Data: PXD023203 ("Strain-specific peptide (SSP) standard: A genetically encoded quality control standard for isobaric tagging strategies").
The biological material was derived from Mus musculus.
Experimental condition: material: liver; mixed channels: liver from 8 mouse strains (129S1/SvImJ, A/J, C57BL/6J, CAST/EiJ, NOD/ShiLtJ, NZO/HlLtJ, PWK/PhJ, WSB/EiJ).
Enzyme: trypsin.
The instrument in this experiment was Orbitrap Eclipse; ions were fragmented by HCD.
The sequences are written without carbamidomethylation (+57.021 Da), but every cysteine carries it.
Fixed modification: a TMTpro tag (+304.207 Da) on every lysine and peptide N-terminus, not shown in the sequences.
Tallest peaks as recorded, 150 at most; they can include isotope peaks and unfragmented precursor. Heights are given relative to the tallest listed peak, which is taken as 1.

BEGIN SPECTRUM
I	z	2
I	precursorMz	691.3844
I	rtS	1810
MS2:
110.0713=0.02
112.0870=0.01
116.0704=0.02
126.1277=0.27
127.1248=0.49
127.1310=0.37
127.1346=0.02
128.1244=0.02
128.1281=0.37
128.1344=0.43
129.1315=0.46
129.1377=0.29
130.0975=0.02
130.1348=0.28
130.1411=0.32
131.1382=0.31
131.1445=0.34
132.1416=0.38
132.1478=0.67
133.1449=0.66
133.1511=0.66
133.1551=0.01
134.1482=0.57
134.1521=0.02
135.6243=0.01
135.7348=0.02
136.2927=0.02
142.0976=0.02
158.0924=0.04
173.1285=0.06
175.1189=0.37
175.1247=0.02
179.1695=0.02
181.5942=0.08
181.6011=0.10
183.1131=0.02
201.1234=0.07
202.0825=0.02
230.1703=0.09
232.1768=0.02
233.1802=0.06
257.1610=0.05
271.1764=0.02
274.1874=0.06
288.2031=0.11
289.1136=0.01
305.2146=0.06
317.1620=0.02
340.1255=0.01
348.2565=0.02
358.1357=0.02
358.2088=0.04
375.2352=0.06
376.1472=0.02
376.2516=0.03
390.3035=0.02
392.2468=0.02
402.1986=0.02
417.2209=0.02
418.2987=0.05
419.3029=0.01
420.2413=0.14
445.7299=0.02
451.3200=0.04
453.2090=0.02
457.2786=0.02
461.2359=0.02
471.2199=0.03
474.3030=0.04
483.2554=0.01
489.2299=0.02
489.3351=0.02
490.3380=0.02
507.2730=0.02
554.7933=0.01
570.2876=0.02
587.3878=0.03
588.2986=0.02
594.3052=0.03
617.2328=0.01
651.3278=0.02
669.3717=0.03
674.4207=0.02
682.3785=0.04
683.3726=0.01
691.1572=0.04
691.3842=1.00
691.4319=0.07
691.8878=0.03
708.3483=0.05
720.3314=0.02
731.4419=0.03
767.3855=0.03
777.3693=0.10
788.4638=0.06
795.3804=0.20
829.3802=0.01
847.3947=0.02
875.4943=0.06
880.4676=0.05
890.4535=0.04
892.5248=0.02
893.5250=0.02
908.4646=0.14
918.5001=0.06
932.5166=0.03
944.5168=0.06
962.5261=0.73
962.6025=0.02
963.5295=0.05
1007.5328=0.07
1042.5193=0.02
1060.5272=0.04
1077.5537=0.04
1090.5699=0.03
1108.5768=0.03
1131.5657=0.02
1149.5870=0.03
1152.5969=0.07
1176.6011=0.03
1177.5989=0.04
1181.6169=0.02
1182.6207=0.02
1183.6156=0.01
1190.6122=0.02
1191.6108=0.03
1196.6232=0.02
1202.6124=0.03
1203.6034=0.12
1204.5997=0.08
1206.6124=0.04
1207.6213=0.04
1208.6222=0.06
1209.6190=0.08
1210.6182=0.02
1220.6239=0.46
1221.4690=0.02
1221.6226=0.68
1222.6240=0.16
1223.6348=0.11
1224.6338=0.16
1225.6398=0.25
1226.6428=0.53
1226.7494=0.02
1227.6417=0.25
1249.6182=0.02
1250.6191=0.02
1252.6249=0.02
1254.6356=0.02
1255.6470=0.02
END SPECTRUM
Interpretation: DSSGGSLVTVR
Match probability: 0.99
Mods: only the fixed ones
Molecular formula: C51[13C]7H101N15[15N]2O21
Calculated monoisotopic mass: 1380.7533 Da
Precursor mass error: +0.7 ppm
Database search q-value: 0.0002
Source protein: Flavin-containing monooxygenase 5 (Fmo5, P97872)
Residues: 507-517
Taxon: Mus musculus
Fragment matches:
- 112.0870: Imm-R-NH3
- 126.1277: tag reporter
- 127.1248: tag reporter
- 127.1310: tag reporter
- 127.1346: tag reporter
- 128.1244: tag reporter
- 128.1281: tag reporter
- 128.1344: tag reporter
- 129.1315: tag reporter
- 129.1377: tag reporter
- 130.1348: tag reporter
- 130.1411: tag reporter
- 131.1382: tag reporter
- 131.1445: tag reporter
- 132.1416: tag reporter
- 132.1478: tag reporter
- 133.1449: tag reporter
- 133.1511: tag reporter
- 133.1551: tag reporter
- 134.1482: tag reporter
- 134.1521: tag reporter
- 158.0924: y1-NH3
- 175.1189: y1
- 202.0825: internal SGG
- 257.1610: y2-NH3
- 274.1874: y2
- 289.1136: internal SSGG
- 305.2146: tag ion
- 358.2088: y3-NH3
- 375.2352: y3
- 392.2468: a1
- 420.2413: b1
- 457.2786: y4-NH3
- 474.3030: y4
- 507.2730: b2
- 587.3878: y5
- 594.3052: b3
- 651.3278: b4
- 674.4207: y6
- 682.3785: precursor-H2O²⁺
- 691.3842: precursor²⁺
- 691.8878: precursor²⁺ iso1
- 708.3483: b5
- 731.4419: y7
- 767.3855: a6
- 777.3693: b6-H2O
- 788.4638: y8
- 795.3804: b6
- 875.4943: y9
- 880.4676: a7
- 890.4535: b7-H2O
- 908.4646: b7
- 944.5168: y10-H2O
- 962.5261: y10
- 963.5295: y10 iso1
- 1007.5328: b8
- 1090.5699: b9-H2O
- 1108.5768: b9